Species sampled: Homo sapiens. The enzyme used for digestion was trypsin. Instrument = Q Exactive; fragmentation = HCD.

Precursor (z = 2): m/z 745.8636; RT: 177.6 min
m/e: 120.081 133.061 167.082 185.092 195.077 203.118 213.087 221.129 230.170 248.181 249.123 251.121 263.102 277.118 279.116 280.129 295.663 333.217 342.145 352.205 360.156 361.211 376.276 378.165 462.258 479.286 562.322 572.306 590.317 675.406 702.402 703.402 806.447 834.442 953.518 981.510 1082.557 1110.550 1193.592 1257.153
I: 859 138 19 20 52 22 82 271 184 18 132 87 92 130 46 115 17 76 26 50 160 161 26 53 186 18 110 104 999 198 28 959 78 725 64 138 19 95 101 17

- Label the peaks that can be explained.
  120.081  imm. F
133.061  y1+
221.129  int(TF-CO)
230.170  cleaved tag
249.123  int(TF)
251.121  int(MF-CO)
263.102  y2-NH3+
277.118  int(FE)
279.116  int(MF)
280.129  y2+
333.217  a1+
360.156  int(FET-H2O)
361.211  b1+
378.165  int(FET)
462.258  b2+
562.322  a3+
572.306  b3-H2O+
590.317  b3+
675.406  a4+
703.402  b4+
806.447  a5+
834.442  b5+
953.518  a6+
981.510  b6+
1082.557  a7+
1110.550  b7+
1193.592  b8-H2O+

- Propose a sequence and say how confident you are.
  [TMT6plex]-MTQIMFETFN
ID confidence: very strong, 99%

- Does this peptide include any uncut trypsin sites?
  No, none.